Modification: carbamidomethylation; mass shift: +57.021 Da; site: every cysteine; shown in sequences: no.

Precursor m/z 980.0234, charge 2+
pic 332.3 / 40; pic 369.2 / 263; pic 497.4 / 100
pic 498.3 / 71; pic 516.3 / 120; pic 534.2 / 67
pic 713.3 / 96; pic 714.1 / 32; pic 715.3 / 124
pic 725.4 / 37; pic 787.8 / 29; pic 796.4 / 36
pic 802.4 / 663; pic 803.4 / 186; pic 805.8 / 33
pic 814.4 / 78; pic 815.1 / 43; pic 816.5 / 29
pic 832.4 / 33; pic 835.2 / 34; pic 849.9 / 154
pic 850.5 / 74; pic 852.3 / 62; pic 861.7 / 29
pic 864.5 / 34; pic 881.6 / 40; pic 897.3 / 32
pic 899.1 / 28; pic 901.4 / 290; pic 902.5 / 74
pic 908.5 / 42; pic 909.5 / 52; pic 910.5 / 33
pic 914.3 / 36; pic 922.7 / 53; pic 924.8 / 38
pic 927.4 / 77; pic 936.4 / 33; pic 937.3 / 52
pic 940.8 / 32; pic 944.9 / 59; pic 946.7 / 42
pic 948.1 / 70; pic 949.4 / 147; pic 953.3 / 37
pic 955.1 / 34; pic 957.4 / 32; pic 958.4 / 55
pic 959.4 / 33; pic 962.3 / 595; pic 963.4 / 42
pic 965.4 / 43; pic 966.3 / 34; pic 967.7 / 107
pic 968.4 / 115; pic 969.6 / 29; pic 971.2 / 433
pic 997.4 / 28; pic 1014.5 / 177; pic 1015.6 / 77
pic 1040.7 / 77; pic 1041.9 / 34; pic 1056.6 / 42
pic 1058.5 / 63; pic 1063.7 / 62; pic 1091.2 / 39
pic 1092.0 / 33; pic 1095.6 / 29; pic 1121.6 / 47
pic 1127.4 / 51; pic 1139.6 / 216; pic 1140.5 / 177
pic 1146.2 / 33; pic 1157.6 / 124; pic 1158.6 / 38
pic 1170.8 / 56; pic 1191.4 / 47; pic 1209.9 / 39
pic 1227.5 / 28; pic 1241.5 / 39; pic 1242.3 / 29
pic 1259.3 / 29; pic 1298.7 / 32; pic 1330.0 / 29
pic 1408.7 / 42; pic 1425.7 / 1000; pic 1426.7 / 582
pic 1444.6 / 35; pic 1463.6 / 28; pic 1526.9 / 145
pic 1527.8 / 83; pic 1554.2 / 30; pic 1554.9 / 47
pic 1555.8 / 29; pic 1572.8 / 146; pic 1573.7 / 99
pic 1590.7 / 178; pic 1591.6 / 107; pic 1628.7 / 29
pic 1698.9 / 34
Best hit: FLATTPNSLLVSWQP[Oxidation]P[Oxidation]R (prob. 98%)
Mods: oxidation on P15 and oxidation on P16
Elemental formula: C90H139N23O26
Monoisotopic mass: 1958.0262 Da
Backbone bonds with an ion: 9 of 16
Protein match: Fibronectin (FN1, P02751)
Protein positions: 2002-2018
Measured neutral mass: 1958.032 Da
Order not fixed by the main ion series: F1-L2, P6-S8, W13-R17
Fragment annotation: y12 1425.7, y6 802.4, y12 iso1 1426.7, parent-H2O++ 971.2, y7 901.4, b11-H2O 1139.6, y6 iso1 803.4, y8 1014.5, b11-H2O iso1 1140.5, y15++ 849.9, y13 1526.9, y5 715.3, b11 1157.6, b5-H2O 516.3, y12++ 713.3, y13 iso1 1527.8, y8 iso1 1015.6, b9-H2O 927.4, y7 iso1 902.5, b5 534.2, b10 1058.5, y12-NH3 1408.7, b3 332.3, b11 iso1 1158.6, y15 1698.9, b8 832.4, y8-NH3 997.4, b12-NH3 1227.5

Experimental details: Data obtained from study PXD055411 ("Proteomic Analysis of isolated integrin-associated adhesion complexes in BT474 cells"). This one is from Homo sapiens. Experimental condition: strain: BT474; material: isolated integrin-associated adhesion complexes. Spectrometer: LTQ FT. MS2 resolution: low (0.5 m/z tolerance).